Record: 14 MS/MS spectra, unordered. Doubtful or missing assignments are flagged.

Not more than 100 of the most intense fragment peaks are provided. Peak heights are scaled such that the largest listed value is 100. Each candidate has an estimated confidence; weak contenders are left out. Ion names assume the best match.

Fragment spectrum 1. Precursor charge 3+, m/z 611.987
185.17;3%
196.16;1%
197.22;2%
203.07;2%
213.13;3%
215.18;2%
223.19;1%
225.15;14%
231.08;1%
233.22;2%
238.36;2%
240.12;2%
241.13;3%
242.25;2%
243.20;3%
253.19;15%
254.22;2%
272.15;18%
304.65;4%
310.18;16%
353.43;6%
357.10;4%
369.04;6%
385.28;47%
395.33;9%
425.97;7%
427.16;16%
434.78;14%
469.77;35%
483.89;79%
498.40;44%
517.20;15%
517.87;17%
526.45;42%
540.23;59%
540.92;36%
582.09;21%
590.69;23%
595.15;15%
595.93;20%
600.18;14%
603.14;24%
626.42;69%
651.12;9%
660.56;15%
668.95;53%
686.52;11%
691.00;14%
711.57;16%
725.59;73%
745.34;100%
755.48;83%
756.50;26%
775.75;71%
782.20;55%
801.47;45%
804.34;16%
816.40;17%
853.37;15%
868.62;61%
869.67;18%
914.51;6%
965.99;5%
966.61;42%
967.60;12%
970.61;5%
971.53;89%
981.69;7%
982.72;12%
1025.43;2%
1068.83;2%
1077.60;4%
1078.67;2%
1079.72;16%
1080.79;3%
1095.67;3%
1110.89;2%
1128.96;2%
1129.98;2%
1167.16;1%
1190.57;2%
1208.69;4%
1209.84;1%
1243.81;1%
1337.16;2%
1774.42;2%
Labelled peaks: 185.17 is y1 +R(+10.01), 272.15 is y2 +S, 385.28 is y3 +L, 498.40 is y4 +I, 626.42 is y5 +Q, 755.48 is y6 +E, 868.62 is y7 +I, 434.78 is y7^2+, 981.69 is y8 +I, 1243.81 is y10 +DF, 691.00 is y11^2+ +H, 203.07 is b2 +SD, 853.37 is b7, 427.16 is b7^2+, 966.61 is b8 +I, 483.89 is b8^2+, 1079.72 is b9 +I, 540.23 is b9^2+, 1208.69 is b10 +E, 668.95 is b11^2+ +Q, 725.59 is b12^2+ +I, 782.20 is b13^2+ +L, 425.97 is y7-H2O^2+, 1190.57 is b10-H2O, 595.93 is b10-H2O^2+, 816.40 is y13^2+ or b14-H2O^2+, 756.50 is y6 isotope, 869.67 is y7 isotope, 967.60 is b8 isotope, 1080.79 is b9 isotope, 1209.84 is b10 isotope
Shortlist:
  SDDK(+8.01)HDFIIEQILSR(+10.01): 0.99
Bonds covered: 11 of 14
Observed mass: 1832.939 Da

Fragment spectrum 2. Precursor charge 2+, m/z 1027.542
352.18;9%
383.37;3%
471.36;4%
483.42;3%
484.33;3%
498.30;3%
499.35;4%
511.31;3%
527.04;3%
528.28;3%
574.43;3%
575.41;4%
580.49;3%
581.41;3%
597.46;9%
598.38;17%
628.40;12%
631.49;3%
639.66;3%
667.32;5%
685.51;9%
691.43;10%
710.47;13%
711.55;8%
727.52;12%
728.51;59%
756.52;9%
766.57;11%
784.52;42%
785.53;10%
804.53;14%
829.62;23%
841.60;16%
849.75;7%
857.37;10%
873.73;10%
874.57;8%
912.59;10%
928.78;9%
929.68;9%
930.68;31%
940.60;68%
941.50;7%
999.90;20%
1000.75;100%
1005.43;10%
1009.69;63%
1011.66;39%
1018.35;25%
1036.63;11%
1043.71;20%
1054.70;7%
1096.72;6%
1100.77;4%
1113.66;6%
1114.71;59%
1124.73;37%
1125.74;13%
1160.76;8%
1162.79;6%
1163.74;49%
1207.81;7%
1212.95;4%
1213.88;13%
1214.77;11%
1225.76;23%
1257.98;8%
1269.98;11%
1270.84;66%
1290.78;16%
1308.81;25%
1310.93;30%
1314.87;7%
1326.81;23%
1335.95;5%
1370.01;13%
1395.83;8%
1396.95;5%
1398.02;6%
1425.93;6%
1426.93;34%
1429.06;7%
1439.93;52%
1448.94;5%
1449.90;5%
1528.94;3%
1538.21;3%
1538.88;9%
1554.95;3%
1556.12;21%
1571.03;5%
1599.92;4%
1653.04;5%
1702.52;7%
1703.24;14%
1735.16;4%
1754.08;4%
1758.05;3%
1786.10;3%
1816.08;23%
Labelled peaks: 383.37 is y3 +NNK(+8.01), 484.33 is y4 +T, 631.49 is y5 +F, 728.51 is y6 +P, 829.62 is y7 +T, 930.68 is y8 +T, 1043.71 is y9 +L, 1114.71 is y10 +A, 1213.88 is y11 +V, 1270.84 is y12 +G, 1370.01 is y13 +V, 1426.93 is y14 +G, 1816.08 is y17 +LFE, 352.18 is b3 +THL, 499.35 is b4 +F, 628.40 is b5 +E, 784.52 is b7 +GV, 841.60 is b8 +G, 940.60 is b9 +V, 1011.66 is b10 +A, 1124.73 is b11 +L, 1225.76 is b12 +T, 1326.81 is b13 +T, 1571.03 is b15 +PF, 1786.10 is b17 +TN, 710.47 is y6-H2O, 1538.88 is y15-NH3, 667.32 is b6-H2O, 766.57 is b7-H2O, 1207.81 is b12-H2O, 1308.81 is b13-H2O, 471.36 is a4, 756.52 is a7, 1758.05 is a17, 685.51 is b6 or y13^2+, 912.59 is y8-H2O or a9, 785.53 is b7 isotope, 941.50 is b9 isotope, 1125.74 is b11 isotope, 1214.77 is y11 isotope
Shortlist:
  THLFEGVGVALTTPFTNNK(+8.01): 0.99
Bonds covered: 16 of 18
Observed mass: 2053.069 Da

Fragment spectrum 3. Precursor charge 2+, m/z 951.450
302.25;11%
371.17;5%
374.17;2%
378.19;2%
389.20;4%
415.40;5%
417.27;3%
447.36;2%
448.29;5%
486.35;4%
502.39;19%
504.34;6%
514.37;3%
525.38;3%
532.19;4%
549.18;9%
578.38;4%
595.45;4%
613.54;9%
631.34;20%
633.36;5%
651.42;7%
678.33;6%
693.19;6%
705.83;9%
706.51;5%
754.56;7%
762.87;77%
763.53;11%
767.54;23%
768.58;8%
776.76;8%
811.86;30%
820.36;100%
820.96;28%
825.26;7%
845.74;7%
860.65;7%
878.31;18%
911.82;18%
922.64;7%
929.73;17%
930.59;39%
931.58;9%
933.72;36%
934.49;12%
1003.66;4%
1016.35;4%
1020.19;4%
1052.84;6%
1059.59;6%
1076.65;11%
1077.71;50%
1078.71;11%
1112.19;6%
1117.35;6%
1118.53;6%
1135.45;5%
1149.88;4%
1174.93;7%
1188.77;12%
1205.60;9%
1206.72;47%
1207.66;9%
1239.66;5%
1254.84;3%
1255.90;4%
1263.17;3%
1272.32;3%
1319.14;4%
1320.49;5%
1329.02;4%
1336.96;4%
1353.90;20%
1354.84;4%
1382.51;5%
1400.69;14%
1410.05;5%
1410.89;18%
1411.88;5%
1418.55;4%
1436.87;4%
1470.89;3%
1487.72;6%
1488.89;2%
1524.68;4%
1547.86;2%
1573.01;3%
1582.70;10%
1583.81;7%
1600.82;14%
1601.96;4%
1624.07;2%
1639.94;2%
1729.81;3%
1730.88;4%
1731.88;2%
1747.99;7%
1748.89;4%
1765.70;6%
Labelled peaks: 302.25 is y2 +FK(+8.01), 415.40 is y3 +L, 502.39 is y4 +S, 631.34 is y5 +E, 767.54 is y6 +K(+8.01), 930.59 is y7 +Y, 1077.71 is y8 +F, 1206.72 is y9 +E, 1353.90 is y10 +F, 1410.89 is y11 +G, 705.83 is y11^2+, 762.87 is y12^2+ +N, 1639.94 is y13 +D, 820.36 is y13^2+, 878.31 is y14^2+ +D, 378.19 is b3 +FDD, 549.18 is b5 +NG, 825.26 is b7 +FE, 1135.45 is b9 +FY, 1400.69 is b11 +K(+8.01)E, 1487.72 is b12 +S, 1600.82 is b13 +L, 1747.99 is b14 +F, 1059.59 is y8-H2O, 1188.77 is y9-H2O, 532.19 is b5-NH3, 678.33 is b6-H2O, 1582.70 is b13-H2O, 1729.81 is b14-H2O, 1730.88 is b14-NH3, 768.58 is y6 isotope, 931.58 is y7 isotope, 1078.71 is y8 isotope, 1207.66 is y9 isotope, 1354.84 is y10 isotope, 1411.88 is y11 isotope, 1488.89 is b12 isotope, 1601.96 is b13 isotope, 1731.88 is b14-NH3 isotope, 1748.89 is b14 isotope
Shortlist:
  FDDNGFEFYK(+8.01)ESLFK(+8.01): 0.99
Bonds covered: 14 of 14
Observed mass: 1900.885 Da

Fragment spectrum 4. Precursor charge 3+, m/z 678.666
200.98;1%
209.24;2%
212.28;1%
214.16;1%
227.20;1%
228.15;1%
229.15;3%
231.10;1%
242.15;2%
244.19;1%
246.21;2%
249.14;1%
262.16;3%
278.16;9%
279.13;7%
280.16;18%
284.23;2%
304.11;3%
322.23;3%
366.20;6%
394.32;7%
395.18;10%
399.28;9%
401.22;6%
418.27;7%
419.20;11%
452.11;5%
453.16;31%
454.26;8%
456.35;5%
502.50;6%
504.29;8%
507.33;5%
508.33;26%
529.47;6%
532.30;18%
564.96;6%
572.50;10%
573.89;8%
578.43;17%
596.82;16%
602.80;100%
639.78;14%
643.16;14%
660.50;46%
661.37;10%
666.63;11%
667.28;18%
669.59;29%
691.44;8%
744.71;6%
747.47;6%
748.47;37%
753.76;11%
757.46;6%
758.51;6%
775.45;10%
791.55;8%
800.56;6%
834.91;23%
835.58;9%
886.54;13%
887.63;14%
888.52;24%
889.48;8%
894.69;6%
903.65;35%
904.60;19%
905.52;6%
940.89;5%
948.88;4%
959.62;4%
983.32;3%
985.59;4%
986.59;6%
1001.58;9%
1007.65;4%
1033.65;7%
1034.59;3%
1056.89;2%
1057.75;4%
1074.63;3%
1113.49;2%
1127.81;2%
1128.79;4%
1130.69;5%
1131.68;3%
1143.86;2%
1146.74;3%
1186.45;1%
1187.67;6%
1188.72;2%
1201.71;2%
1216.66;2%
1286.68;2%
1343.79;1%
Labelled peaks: 691.44 is y6, 748.47 is y7 +G, 453.16 is y9^2+ +GV, 1033.65 is y10 +E, 1146.74 is y11 +I, 573.89 is y11^2+, 753.76 is y14^2+ +DMI, 834.91 is y15^2+ +Y, 903.65 is y16^2+ +H, 602.80 is y16^3+, 229.15 is b2 +VE, 366.20 is b3 +H, 529.47 is b4 +Y, 775.45 is b6 +DM, 888.52 is b7 +I, 1001.58 is b8 +I, 1130.69 is b9 +E, 1187.67 is b10 +G, 1286.68 is b11 +V, 1343.79 is b12 +G, 791.55 is b14^2+ +TH, 572.50 is y5-H2O, 886.54 is y9-H2O, 508.33 is y10-H2O^2+, 757.46 is b6-H2O, 889.48 is b7 isotope, 1034.59 is y10 isotope, 1131.68 is b9 isotope, 1188.72 is b10 isotope
Shortlist:
  VEHYDMIIEGVGTHPNSK(+8.01): 0.99
Bonds covered: 11 of 17
Observed mass: 2032.976 Da

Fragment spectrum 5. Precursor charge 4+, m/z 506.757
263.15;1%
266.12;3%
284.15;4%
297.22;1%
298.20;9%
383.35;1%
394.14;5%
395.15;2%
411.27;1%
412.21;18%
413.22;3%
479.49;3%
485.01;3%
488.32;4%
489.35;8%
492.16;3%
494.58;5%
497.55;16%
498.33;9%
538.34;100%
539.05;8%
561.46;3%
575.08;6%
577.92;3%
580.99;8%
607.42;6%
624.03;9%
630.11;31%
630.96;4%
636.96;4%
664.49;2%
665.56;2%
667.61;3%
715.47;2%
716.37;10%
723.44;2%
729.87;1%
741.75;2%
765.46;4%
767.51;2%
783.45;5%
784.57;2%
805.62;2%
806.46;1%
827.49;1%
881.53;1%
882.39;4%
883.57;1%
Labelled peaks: 284.15 is y2 +EK(+8.01), 783.45 is y6, 561.46 is y9^2+ +DSK(+8.01), 667.61 is y11^2+ +PD, 630.11 is y15^3+, 412.21 is b3 +K(+8.01)C(+57.02)D, 266.12 is y2-H2O, 765.46 is y6-H2O, 394.14 is b3-H2O, 538.34 is b13^3+ or y13^3+, 624.03 is b15^3+ or y15-H2O^3+, 395.15 is b3-H2O isotope, 784.57 is y6 isotope
Shortlist:
  K(+8.01)C(+57.02)DIR(+10.01)PDDSK(+8.01)EQLEEK(+8.01): 0.99
Bonds covered: 6 of 15
Observed mass: 2022.999 Da

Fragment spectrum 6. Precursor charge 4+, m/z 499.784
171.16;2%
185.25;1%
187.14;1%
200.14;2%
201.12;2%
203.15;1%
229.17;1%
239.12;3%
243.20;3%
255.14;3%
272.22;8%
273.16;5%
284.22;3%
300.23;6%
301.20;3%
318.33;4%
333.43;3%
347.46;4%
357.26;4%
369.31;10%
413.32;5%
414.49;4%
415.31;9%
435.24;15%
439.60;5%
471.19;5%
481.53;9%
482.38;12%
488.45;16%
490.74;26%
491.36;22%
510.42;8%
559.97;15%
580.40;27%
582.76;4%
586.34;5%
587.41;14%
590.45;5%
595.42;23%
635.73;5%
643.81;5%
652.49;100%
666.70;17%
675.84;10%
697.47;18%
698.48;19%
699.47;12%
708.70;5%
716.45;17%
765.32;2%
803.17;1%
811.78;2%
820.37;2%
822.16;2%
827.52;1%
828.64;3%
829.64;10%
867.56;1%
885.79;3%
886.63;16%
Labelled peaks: 510.42 is y9^2+, 559.97 is y10^2+ +V, 595.42 is y11^2+ +A, 652.49 is y12^2+ +N, 435.24 is y12^3+, 580.40 is b5
Shortlist:
  NK(+8.01)TDLINAVAEQADLTK(+8.01)K(+8.01): 0.80
Observed mass: 1995.107 Da

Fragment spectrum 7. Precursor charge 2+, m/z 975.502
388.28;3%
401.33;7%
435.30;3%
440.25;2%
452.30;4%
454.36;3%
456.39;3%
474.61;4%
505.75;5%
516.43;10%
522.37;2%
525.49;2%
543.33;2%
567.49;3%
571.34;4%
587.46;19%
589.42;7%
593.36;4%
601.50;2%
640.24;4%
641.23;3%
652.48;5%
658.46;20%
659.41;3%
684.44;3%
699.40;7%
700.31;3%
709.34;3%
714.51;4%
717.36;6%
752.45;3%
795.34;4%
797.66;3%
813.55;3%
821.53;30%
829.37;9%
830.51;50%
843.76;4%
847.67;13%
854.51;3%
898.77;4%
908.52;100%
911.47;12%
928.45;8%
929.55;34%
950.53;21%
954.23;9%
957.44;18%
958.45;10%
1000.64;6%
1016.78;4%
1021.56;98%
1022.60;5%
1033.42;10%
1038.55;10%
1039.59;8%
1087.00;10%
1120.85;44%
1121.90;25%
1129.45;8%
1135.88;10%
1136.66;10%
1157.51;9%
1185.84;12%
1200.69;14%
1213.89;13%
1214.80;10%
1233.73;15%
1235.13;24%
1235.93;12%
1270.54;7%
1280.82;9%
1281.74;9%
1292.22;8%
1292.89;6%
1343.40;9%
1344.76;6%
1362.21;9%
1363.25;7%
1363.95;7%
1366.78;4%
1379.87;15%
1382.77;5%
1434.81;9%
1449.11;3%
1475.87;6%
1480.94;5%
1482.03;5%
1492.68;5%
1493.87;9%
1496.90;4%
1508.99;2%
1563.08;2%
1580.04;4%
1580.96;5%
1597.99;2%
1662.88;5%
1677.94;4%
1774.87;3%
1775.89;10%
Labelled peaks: 401.33 is y3 +IIR, 516.43 is y4 +D, 587.46 is y5 +A, 658.46 is y6 +A, 821.53 is y7 +Y, 950.53 is y8 +E, 1021.56 is y9 +A, 1120.85 is y10 +V, 1233.73 is y11 +L, 1677.94 is y15, 388.28 is b3 +(+26.02)-VFD, 589.42 is b5 +NS, 717.36 is b6 +Q, 830.51 is b7 +L, 929.55 is b8 +V, 1000.64 is b9 +A, 1434.81 is b13, 1662.88 is b15 +DI, 1775.89 is b16 +I, 1344.76 is y12-NH3, 571.34 is b5-H2O, 699.40 is b6-H2O, 813.55 is b7-NH3, 911.47 is b8-H2O, 659.41 is y6 isotope, 1022.60 is y9 isotope, 1121.90 is y10 isotope
Shortlist:
  (+26.02)-VFDNSQLVAEYAADIIR: 0.90
Bonds covered: 14 of 16
Observed mass: 1948.989 Da

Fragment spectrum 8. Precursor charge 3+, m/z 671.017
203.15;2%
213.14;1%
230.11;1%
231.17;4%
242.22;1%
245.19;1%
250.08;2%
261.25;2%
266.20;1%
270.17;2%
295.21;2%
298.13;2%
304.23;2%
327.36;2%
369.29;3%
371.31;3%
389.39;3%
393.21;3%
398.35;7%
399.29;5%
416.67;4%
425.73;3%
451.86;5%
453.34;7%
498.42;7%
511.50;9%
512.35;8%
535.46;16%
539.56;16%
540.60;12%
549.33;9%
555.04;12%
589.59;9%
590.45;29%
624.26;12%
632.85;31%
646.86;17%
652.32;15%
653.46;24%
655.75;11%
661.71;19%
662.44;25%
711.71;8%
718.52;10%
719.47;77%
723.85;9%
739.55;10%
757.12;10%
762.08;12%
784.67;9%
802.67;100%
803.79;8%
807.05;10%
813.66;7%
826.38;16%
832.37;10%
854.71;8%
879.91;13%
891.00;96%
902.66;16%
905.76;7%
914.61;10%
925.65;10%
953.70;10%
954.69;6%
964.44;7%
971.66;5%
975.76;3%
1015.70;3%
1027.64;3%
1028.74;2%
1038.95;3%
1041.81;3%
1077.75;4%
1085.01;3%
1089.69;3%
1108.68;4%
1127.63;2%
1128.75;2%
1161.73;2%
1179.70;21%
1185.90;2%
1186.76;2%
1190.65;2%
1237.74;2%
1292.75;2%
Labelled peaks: 662.44 is y5, 719.47 is y6 +G, 832.37 is y7 +I, 549.33 is y9^2+ +K(+8.01)E, 762.08 is y13^2+, 826.38 is y14^2+ +E, 891.00 is y15^2+ +E, 231.17 is b2 +TE, 914.61 is b8, 1179.70 is b10 +K(+8.01)E, 590.45 is b10^2+, 1292.75 is b11 +I, 646.86 is b11^2+, 757.12 is b13^2+ +GY, 813.66 is b14^2+ +I, 369.29 is y3-NH3, 632.85 is y11-H2O^2+ or y11-NH3^2+
Shortlist:
  TEEELQALK(+8.01)EIGYIC(+57.02)AK(+8.01): 0.99
Bonds covered: 9 of 16
Observed mass: 2010.029 Da

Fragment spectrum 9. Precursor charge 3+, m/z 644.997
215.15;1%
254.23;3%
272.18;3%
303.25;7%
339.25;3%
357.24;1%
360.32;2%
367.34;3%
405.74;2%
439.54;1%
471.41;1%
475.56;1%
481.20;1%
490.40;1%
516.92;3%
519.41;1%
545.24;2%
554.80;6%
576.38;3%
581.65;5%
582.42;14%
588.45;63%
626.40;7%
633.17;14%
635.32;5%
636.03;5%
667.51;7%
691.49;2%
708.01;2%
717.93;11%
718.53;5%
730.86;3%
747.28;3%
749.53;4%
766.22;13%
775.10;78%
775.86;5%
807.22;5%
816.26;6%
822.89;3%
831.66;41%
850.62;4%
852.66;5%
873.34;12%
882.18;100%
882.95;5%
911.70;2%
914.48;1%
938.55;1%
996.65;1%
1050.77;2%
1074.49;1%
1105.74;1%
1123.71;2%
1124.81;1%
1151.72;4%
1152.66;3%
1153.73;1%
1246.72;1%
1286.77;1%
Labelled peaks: 303.25 is y2 +KR, 667.51 is y10^2+, 717.93 is y11^2+ +T, 775.10 is y12^2+ +N, 831.66 is y13^2+ +I, 882.18 is y14^2+ +T, 588.45 is y14^3+, 272.18 is b3 +GIT, 1123.71 is b10, 254.23 is b3-H2O, 367.34 is b4-H2O, 749.53 is b13-H2O^2+, 582.42 is b6-H2O or y14-H2O^3+, 766.22 is y12-H2O^2+ or y12-NH3^2+, 873.34 is y14-H2O^2+ or y14-NH3^2+, 1124.81 is b10 isotope
Shortlist:
  GITINTSHIE(+57.02)YQTDKR: 0.40
  GITINTSH(+57.02)IEYQTDKR: 0.30
Too few site-determining ions to place the modification firmly.
Observed mass: 1931.969 Da

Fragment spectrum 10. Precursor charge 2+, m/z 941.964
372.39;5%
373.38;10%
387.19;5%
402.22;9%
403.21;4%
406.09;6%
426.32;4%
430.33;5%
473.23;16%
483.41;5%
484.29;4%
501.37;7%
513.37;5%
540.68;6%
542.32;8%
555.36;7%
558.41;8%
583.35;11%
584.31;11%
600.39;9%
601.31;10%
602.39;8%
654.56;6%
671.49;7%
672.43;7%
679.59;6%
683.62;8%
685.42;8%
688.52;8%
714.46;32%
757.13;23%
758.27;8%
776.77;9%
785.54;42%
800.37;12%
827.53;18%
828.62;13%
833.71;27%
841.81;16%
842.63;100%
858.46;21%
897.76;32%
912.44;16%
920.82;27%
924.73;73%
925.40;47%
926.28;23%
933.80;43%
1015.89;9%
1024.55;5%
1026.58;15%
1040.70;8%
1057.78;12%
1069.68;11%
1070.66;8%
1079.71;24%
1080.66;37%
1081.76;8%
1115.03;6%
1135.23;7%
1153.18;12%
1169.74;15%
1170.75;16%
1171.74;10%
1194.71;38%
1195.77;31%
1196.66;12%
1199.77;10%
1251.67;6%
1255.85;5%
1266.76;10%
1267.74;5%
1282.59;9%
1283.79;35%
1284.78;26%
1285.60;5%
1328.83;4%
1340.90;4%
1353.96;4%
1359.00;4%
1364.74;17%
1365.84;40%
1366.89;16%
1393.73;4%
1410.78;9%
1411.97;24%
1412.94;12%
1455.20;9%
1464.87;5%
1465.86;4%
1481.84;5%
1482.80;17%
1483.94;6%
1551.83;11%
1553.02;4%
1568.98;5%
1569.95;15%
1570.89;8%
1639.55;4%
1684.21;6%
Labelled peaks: 402.22 is y3 +SC(+57.02)K(+8.01), 473.23 is y4 +A, 601.31 is y5 +Q, 714.46 is y6 +L, 827.53 is y7 +I, 1079.71 is y9 +HD, 1194.71 is y10 +D, 654.56 is y11^2+ +I, 1364.74 is y12 +G, 372.39 is b4, 1169.74 is b11, 1282.59 is b12 +L, 1410.78 is b13 +Q, 1481.84 is b14 +A, 583.35 is y5-H2O, 584.31 is y5-NH3, 501.37 is b5-H2O, 558.41 is b6-H2O, 671.49 is b7-H2O, 672.43 is b7-NH3, 1393.73 is b13-NH3, 1464.87 is b14-NH3, 1551.83 is b15-NH3 or y14-NH3, 1195.77 is y10 isotope, 1465.86 is b14-NH3 isotope
Shortlist:
  TVNGFGIDHDILQASC(+57.02)K(+8.01): 0.99
Bonds covered: 10 of 16
Observed mass: 1881.913 Da

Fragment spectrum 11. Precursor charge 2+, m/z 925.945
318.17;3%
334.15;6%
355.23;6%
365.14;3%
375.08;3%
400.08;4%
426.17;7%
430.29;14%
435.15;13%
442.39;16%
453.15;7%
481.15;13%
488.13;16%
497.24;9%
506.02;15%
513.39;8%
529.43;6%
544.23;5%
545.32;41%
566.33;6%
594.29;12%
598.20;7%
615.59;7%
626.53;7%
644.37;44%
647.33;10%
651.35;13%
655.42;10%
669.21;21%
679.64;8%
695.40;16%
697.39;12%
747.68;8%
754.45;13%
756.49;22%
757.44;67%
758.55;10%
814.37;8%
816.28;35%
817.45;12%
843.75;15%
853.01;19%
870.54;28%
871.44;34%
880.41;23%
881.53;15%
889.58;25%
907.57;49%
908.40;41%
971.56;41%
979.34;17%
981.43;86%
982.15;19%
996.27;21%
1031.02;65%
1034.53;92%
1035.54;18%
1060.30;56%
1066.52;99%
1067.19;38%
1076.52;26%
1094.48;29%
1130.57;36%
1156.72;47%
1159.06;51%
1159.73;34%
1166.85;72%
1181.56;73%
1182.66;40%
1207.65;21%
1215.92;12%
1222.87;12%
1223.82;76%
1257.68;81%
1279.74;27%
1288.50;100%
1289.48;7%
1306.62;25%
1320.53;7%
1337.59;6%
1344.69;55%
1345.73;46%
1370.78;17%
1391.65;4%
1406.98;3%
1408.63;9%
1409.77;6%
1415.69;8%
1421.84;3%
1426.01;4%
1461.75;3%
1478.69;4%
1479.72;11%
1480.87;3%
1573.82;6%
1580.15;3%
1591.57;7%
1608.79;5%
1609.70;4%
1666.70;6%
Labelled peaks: 430.29 is y4, 545.32 is y5 +D, 644.37 is y6 +V, 757.44 is y7 +I, 870.54 is y8 +I, 971.56 is y9 +T, 1156.72 is y11 +GQ, 1257.68 is y12 +T, 1370.78 is y13 +I, 318.17 is b3 +DSD, 481.15 is b4 +Y, 594.29 is b5 +I, 695.40 is b6 +T, 880.41 is b8 +GQ, 981.43 is b9 +T, 1094.48 is b10 +I, 1207.65 is b11 +I, 1306.62 is b12 +V, 1421.84 is b13 +D, 1478.69 is b14 +G, 1666.70 is b16 +GM, 355.23 is y3-H2O, 1076.52 is b10-H2O, 1461.75 is b14-NH3, 453.15 is a4, 566.33 is a5, 758.55 is y7 isotope, 881.53 is b8 isotope
Shortlist:
  DSDYITGQTIIVDGGMR(+10.01): 0.99
Bonds covered: 12 of 16
Observed mass: 1849.875 Da

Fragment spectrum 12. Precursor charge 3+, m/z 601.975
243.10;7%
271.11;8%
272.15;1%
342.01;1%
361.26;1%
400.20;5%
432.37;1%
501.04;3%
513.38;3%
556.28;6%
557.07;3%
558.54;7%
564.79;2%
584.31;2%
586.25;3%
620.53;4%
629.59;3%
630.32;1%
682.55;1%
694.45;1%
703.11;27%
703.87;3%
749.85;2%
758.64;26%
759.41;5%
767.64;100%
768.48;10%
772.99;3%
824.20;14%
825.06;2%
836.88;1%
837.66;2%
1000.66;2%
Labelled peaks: 1000.66 is y9, 501.04 is y9^2+, 564.79 is y10^2+ +Q, 629.59 is y11^2+ +E, 703.11 is y12^2+ +F, 767.64 is y13^2+ +E, 824.20 is y14^2+ +L, 271.11 is b2 +(+26.02)-ML, 400.20 is b3 +E, 772.99 is b13^2+, 620.53 is y11-H2O^2+, 758.64 is y13-H2O^2+
Shortlist:
  (+26.02)-MLEFEQGFNHLATLK: 0.80
Observed mass: 1802.903 Da

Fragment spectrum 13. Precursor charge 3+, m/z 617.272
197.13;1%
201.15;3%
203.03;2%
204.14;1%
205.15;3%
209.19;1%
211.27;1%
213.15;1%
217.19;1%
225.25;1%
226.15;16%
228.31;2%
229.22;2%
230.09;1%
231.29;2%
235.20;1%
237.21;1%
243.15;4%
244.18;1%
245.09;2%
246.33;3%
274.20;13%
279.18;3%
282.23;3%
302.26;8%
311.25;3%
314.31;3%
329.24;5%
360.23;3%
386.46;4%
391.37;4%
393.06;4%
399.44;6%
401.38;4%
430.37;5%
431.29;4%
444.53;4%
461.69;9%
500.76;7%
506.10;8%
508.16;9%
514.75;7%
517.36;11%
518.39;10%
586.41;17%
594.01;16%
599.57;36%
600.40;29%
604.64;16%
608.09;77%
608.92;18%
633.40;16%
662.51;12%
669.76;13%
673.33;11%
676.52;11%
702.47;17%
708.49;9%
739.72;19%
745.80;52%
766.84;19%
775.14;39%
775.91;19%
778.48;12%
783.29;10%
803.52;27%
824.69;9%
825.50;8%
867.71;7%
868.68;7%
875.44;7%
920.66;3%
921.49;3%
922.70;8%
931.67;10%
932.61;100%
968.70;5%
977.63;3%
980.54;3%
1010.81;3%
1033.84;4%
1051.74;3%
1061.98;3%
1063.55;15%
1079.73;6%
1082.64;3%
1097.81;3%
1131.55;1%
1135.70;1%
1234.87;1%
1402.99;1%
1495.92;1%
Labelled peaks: 778.48 is y6, 875.44 is y7 +P, 633.40 is y10^2+ +TEC(+57.02), 201.15 is b2 +IS, 594.01 is b11^2+, 702.47 is b13^2+ +C(+57.02)G, 282.23 is b3-H2O, 766.84 is b14^2+ or y13-H2O^2+
Shortlist:
  ISVPGMTEC(+57.02)PNC(+57.02)GEYK(+8.01): 0.70
Observed mass: 1848.794 Da

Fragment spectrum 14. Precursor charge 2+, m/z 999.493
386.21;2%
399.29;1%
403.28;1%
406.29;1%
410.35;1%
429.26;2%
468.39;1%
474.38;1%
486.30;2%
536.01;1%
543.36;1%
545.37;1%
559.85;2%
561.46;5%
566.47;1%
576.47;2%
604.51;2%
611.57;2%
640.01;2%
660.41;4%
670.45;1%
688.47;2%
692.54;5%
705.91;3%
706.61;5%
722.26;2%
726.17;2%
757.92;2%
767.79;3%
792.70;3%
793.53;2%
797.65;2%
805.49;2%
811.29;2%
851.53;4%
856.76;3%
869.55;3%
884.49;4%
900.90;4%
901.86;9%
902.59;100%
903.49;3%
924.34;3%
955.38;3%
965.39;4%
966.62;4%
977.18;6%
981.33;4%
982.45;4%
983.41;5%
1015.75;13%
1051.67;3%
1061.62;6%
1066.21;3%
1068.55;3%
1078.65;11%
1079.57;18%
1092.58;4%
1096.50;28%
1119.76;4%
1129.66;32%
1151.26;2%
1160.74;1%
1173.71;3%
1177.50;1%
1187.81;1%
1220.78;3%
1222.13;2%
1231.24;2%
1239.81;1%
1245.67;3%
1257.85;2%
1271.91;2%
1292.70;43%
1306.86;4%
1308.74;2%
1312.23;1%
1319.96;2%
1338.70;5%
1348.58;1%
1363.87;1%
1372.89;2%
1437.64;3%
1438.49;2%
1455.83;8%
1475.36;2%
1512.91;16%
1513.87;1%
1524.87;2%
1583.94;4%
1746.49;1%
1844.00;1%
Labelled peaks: 561.46 is y5, 692.54 is y6 +M, 805.49 is y7 +I, 902.59 is y8 +P, 1015.75 is y9 +I, 1129.66 is y10 +N, 1292.70 is y11 +Y, 1455.83 is y12 +Y, 1512.91 is y13 +G, 1583.94 is y14 +A, 792.70 is y14^2+, 869.55 is b8, 983.41 is b9 +N, 1096.50 is b10 +I, 1306.86 is b12 +PI, 884.49 is y8-H2O, 688.47 is b7-H2O, 851.53 is b8-H2O, 965.39 is b9-H2O, 966.62 is b9-NH3, 1078.65 is b10-H2O, 1079.57 is b10-NH3, 1068.55 is a10, 903.49 is y8 isotope, 1513.87 is y13 isotope
Shortlist:
  GLDEAGYYNIPIMSYGVK(+8.01): 0.99
Bonds covered: 10 of 17
Observed mass: 1996.971 Da

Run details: Species sampled: Staphylococcus aureus subsp. aureus str. Newman. Proteins were cut into peptides with trypsin. MS2 resolution: low (0.5 m/z tolerance).